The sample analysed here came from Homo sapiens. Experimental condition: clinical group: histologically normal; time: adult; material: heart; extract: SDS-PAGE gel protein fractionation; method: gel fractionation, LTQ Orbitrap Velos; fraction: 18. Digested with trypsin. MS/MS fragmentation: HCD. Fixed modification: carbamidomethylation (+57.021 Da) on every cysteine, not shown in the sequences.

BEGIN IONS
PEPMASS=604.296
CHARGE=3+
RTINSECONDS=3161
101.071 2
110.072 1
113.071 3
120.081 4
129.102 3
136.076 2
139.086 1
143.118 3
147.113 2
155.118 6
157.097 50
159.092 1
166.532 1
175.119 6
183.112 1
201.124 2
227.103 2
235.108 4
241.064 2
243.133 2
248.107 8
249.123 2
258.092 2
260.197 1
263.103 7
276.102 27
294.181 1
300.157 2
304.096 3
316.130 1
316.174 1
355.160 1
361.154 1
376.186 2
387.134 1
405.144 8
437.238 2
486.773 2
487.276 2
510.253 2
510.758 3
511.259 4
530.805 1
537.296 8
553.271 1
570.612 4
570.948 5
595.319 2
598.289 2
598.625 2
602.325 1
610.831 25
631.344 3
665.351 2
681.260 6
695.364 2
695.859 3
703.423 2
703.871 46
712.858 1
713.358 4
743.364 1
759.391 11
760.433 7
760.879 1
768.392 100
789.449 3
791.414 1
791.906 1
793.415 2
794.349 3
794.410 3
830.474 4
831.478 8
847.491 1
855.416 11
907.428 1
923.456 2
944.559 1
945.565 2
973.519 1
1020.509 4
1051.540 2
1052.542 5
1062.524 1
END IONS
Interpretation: (+43.01)-TMEWFTVLEHYRR
Match probability: 99%
Molecular formula: C82H119N23O22S; Calculated mass: 1809.8621 Da; Bond coverage: 8 of 12; Protein: Myosin-binding protein C, cardiac-type (MYBPC3, Q14896); Species: Homo sapiens; Neutral mass: 1809.866 Da
Assigned peaks: 110.072 is immonium H; 120.081 is immonium F; 136.076 is immonium Y; 159.092 is immonium W; 175.119 is y1; 183.112 is internal TV-H2O; 201.124 is internal TV; 243.133 is internal LE; 248.107 is a2; 249.123 is internal FT; 258.092 is b2-H2O; 276.102 is b2; 316.130 is internal EW; 316.174 is y4++; 387.134 is b3-H2O; 405.144 is b3; 437.238 is y6++; 486.773 is y7++; 487.276 is y7++ isotope; 537.296 is y8++; 598.289 is precursor-H2O+++; 598.625 is precursor-NH3+++; 610.831 is y9++; 631.344 is y4; 695.364 is y10-NH3++; 695.859 is y10-NH3++ isotope; 703.871 is y10++; 743.364 is y5-NH3; 759.391 is y11-H2O++; 768.392 is y11++